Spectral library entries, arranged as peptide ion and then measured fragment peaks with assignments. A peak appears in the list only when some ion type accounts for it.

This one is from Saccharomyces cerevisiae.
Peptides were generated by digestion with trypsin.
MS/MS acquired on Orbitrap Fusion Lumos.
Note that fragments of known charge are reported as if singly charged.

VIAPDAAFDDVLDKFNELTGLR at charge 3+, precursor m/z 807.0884
185.092 0.03 (int PD-CO)
185.165 0.36 (a2)
213.087 0.07 (int PD)
213.160 0.26 (b2)
284.124 0.10 (int APD)
284.197 0.06 (b3)
345.225 0.05 (y3)
355.162 0.07 (int APDA)
446.273 0.04 (y4)
539.312 0.04 (y9++)
688.402 0.05 (y6)
802.439 0.06 (y7)
817.924 0.06 (y14++)
949.509 0.19 (y8)
1077.606 0.19 (y9)
1192.631 0.22 (y10)
1305.717 0.12 (y11)
1404.793 0.04 (y12)
1634.837 0.11 (y14)
1781.909 0.25 (y15)
1852.950 0.29 (y16)
1923.990 0.27 (y17)
2039.013 0.38 (y18)
2136.064 1.00 (y19)
2207.099 0.69 (y20)
Assignment confidence: 0.99

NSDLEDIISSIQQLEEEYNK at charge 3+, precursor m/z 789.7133
201.123 0.27 (int IS)
202.083 0.59 (b2)
215.139 0.59 (int LE-CO)
227.175 0.33 (int II)
242.151 0.30 (int IQ)
243.135 0.25 (int LE)
257.125 0.27 (int QQ)
261.156 0.47 (y2)
424.221 0.42 (y3)
430.194 0.31 (b4)
553.261 0.42 (y4)
674.265 0.65 (b6)
682.304 0.61 (y5)
769.338 0.43 (b7-H2O)
787.346 0.91 (b7)
793.332 0.33 (y6-H2O)
811.348 0.90 (y6)
900.432 0.35 (b8)
924.434 1.00 (y7)
1035.468 0.33 (y8-NH3)
1052.492 0.98 (y8)
1056.486 0.31 (b10-H2O)
1163.527 0.71 (y9-NH3)
1180.546 0.69 (y9)
1467.692 0.45 (y12)
Assignment confidence: 0.99